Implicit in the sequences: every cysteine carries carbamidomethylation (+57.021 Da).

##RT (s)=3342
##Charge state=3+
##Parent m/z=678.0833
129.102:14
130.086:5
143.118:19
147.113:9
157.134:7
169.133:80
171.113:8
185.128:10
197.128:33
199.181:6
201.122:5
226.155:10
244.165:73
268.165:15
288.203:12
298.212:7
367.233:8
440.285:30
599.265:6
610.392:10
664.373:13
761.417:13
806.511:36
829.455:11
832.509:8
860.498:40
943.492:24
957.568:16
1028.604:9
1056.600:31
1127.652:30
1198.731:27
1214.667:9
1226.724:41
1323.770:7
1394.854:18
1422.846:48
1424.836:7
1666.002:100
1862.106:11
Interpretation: AVPVPVDRPVPVPVAVPVPK
Est. probability: 0.98
Elemental formula: C97H162N24O23
Calculated monoisotopic mass: 2031.2245 Da
Mass error: +1.8 ppm
Intensity explained: 74%
Cleavages seen: 10 of 19
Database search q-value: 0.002
Protein match: Keratinocyte proline-rich protein isoform X1 (100576193, A0A7M7LN03)
Location: 150-169
Protein's organism: Apis mellifera
Neutral mass: 2031.228 Da
Residues whose order the peaks leave open: A1-V2, P5-P11, A15-V16, P17-V18
Interpreted peaks: 129.10 is y1-H2O, 130.09 is y1-NH3, 143.12 is a2, 147.11 is y1, 169.13 is int(VP-CO), 171.11 is b2, 197.13 is int(VP), 226.16 is y2-H2O, 244.17 is y2, 268.17 is b3, 367.23 is b4, 440.29 is y4, 610.39 is y6, 664.37 is int(PVPVDR), 806.51 is y8, 1127.65 is b11, 1198.73 is a12, 1226.72 is b12, 1323.77 is b13, 1394.85 is a14, 1422.85 is b14, 1666.00 is y16, 1862.11 is y18

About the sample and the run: The sample derives from Apis mellifera. Digestion protease: trypsin. Data were collected on Q Exactive.